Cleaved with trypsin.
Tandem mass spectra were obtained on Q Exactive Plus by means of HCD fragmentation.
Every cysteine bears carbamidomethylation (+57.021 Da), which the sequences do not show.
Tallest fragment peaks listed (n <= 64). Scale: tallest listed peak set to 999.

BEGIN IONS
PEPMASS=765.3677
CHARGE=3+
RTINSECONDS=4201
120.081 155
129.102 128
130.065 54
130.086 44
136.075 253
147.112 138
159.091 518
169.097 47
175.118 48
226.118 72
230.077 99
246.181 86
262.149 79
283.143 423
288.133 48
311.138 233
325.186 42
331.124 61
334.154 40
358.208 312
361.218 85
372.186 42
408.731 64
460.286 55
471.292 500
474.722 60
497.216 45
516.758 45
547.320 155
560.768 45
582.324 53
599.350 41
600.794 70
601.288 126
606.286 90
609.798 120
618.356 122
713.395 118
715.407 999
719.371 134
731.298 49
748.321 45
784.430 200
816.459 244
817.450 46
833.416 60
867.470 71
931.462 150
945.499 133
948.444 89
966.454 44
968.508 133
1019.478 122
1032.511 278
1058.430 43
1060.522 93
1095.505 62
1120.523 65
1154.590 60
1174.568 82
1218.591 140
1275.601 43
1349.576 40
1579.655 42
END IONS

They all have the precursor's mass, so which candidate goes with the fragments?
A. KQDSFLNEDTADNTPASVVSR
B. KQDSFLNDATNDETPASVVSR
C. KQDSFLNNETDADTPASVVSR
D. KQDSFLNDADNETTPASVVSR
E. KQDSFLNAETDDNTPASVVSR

Result: B, KQDSFLNDATNDETPASVVSR. Matches (b and y ions) = 15 for A, 23 for B, 17 for C, 18 for D and 15 for E.

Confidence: confident, 99%
Fragment assignments:
* 175.118 = y1
* 262.149 = y2
* 361.218 = y3
* 460.286 = y4
* 547.320 = y5
* 618.356 = y6
* 715.407 = y7
* 358.208 = y7^2
* 816.459 = y8
* 408.731 = y8^2
* 945.499 = y9
* 1060.522 = y10
* 1174.568 = y11
* 1275.601 = y12
* 372.186 = b3
* 606.286 = b5
* 719.371 = b6
* 833.416 = b7
* 948.444 = b8
* 474.722 = b8^2
* 1019.478 = b9
* 1120.523 = b10
* 560.768 = b10^2
* 120.081 = b2-18^2
* 169.097 = PA internal
* 230.077 = ND internal
* 331.124 = QDS internal
Probable second peptide in the scan: YFWTM(+15.99)ANQPQVK/2 at m/z 764.87, with y1 147.112, y2 246.181, b2 311.138, y4 471.292, b3 497.216, y5 599.350, y6 713.395, y7 784.430, y8 931.462, y9 1032.511, b8 1058.430, y10 1218.591